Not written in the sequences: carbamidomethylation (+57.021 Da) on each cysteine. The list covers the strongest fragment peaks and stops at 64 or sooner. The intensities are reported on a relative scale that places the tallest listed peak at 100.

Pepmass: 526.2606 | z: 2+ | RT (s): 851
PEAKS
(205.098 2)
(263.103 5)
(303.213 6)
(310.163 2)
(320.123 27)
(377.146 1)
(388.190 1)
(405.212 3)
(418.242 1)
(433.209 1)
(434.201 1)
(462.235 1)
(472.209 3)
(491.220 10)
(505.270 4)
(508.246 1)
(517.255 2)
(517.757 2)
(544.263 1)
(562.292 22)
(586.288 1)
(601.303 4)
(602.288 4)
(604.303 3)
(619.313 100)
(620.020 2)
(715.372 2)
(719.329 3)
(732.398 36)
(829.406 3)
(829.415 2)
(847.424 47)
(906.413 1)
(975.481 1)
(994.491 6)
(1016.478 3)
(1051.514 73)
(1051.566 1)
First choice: GFDLGGSDRK [0.99]
Molecular formula: C44H70N14O16; Calculated monoisotopic mass: 1050.5094 Da; Explained intensity: 90%; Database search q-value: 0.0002; Protein match: ROK family protein (Amuc_0590, B2UPF0); Organism: Akkermansia muciniphila; Termini: one end was not made by the enzyme
Matched peaks: 205.098 b2 | 263.103 internal FD | 303.213 y2 | 310.163 y6(2+) | 320.123 b3 | 405.212 a4 | 418.242 y3 | 433.209 b4 | 505.270 y4 | 517.255 precursor-18(2+) | 517.757 precursor-18(2+)+i | 562.292 y5 | 601.303 y6-18 | 602.288 y6-17 | 619.313 y6 | 715.372 y7-17 | 732.398 y7 | 829.415 y8-18 | 847.424 y8 | 994.491 y9 | 1051.514 precursor

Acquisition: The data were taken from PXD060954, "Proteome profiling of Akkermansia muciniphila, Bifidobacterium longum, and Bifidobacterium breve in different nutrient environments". The sample under study is from Akkermansia muciniphila ATCC BAA-835. The sample: strain: ATCC BAA-835; treatment: monoculture; medium: BHI base medium; material: cell pellet; time: 24 h. Enzyme used for proteolysis: trypsin. Spectra were acquired on timsTOF Pro.